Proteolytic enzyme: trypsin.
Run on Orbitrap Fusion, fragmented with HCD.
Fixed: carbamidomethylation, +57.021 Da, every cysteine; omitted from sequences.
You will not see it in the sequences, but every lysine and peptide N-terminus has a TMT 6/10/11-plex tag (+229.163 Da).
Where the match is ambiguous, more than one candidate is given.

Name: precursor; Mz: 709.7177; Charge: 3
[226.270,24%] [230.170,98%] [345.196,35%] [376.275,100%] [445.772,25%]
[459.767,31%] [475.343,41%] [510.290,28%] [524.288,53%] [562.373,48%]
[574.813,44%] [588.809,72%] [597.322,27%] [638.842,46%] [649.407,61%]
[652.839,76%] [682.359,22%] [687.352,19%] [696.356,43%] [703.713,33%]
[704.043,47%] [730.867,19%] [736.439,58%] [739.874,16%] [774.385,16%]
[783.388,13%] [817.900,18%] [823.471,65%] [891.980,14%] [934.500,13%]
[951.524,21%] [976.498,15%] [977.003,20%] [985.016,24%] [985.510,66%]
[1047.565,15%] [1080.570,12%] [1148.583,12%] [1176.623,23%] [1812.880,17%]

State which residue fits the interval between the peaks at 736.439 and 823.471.
Measured gap 87.032 versus residue mass 87.032: a match to serine (S).

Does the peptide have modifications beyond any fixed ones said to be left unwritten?
No.

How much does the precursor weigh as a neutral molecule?
In daltons, 2126.131, from (m/z − 1.00728) × 3.

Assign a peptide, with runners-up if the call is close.
DKSEEEQSSSSVK
Posterior probability: 99%

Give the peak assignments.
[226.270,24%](?) [230.170,98%](whole tag) [345.196,35%](b1) [376.275,100%](y1) [445.772,25%](?)
[459.767,31%](b4^2) [475.343,41%](y2) [510.290,28%](?) [524.288,53%](b5^2) [562.373,48%](y3)
[574.813,44%](?) [588.809,72%](b6^2) [597.322,27%](?) [638.842,46%](?) [649.407,61%](y4)
[652.839,76%](b7^2) [682.359,22%](?) [687.352,19%](b8-H2O^2) [696.356,43%](b8^2) [703.713,33%](parent-H2O^3)
[704.043,47%](parent-NH3^3) [730.867,19%](b9-H2O^2) [736.439,58%](y5) [739.874,16%](b9^2) [774.385,16%](b10-H2O^2)
[783.388,13%](b10^2) [817.900,18%](b11-H2O^2) [823.471,65%](y6) [891.980,14%](y12^2) [934.500,13%](y7-NH3)
[951.524,21%](y7) [976.498,15%](?) [977.003,20%](?) [985.016,24%](?) [985.510,66%](?)
[1047.565,15%](b5) [1080.570,12%](y8) [1148.583,12%](?) [1176.623,23%](b6) [1812.880,17%](?)

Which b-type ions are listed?
b1, b4, b5, b6, b7, b8, b9 and b10.

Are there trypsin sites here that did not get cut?
The enzyme failed to cut after K2, giving a count of 1.

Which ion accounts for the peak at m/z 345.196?
At m/z 345.196: b1, corresponding to the first residue (D), charge 1+.